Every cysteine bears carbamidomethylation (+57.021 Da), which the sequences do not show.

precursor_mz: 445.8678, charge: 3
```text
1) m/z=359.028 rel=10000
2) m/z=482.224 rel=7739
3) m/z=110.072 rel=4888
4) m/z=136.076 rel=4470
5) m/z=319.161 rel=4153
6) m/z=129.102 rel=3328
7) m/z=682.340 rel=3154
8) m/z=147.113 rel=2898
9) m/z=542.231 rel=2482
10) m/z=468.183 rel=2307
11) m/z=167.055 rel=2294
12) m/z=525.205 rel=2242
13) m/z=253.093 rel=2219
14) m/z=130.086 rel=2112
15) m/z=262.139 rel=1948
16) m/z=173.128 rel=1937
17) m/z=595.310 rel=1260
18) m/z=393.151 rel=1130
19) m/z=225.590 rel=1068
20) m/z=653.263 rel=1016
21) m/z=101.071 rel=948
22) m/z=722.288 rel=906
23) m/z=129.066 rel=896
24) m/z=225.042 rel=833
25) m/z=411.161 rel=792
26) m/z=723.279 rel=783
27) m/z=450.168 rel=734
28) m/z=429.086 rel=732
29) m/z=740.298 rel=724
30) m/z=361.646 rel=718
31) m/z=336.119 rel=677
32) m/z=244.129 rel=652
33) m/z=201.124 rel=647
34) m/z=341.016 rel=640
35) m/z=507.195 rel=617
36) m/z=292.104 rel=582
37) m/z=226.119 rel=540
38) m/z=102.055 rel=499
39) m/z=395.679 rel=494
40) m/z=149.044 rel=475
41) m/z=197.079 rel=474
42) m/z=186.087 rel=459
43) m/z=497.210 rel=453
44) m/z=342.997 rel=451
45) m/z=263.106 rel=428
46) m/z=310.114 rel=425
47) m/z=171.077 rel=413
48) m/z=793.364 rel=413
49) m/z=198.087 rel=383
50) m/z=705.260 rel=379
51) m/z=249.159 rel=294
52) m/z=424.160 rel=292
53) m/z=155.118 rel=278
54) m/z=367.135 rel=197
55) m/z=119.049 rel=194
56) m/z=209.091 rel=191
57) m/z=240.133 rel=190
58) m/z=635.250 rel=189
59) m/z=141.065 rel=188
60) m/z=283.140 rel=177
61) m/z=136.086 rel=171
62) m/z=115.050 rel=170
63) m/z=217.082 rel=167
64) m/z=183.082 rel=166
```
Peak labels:
| m/z | ion |
|---|---|
| 147.113 | y1 |
| 262.139 | y2 |
| 319.161 | y3 |
| 482.224 | y4 |
| 595.310 | y5 |
| 682.340 | y6 |
| 253.093 | b2 |
| 310.114 | b3 |
| 411.161 | b4 |
| 468.183 | b5 |
| 525.205 | b6 |
| 263.106 | b6^2 |
| 653.263 | b7 |
| 740.298 | b8 |
| 129.102 | y1-H2O |
| 130.086 | y1-NH3 |
| 244.129 | y2-H2O |
| 292.104 | b3-H2O |
| 393.151 | b4-H2O |
| 197.079 | b4-H2O^2 |
| 450.168 | b5-H2O |
| 225.590 | b5-H2O^2 |
| 507.195 | b6-H2O |
| 635.250 | b7-H2O |
| 722.288 | b8-H2O |
| 361.646 | b8-H2O^2 |
| 497.210 | a6 |
| 115.050 | GG internal |
| 173.128 | SI-CO internal |
| 186.087 | GQ internal |
| 201.124 | SI internal |
| 336.119 | YGD internal |
| 101.071 | immonium Q |
| 110.072 | immonium H |
| 136.076 | immonium Y |
Call: HDGTGGQSIYGDK via the M+1 peak [90%]
Calculated monoisotopic mass: 1333.5899 Da
Explained intensity: 70%
From protein: E3 SUMO-protein ligase RanBP2 (RANBP2, P49792)
Taxon: Homo sapiens
Measured neutral mass: 1334.582 Da (M+1 peak)
Stretches of unproven order: H1-D2

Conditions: Sample origin: Homo sapiens. Sample conditions: method: Q Exactive, LC-MS/MS. Enzyme used for proteolysis: trypsin. Peptides were fragmented with HCD.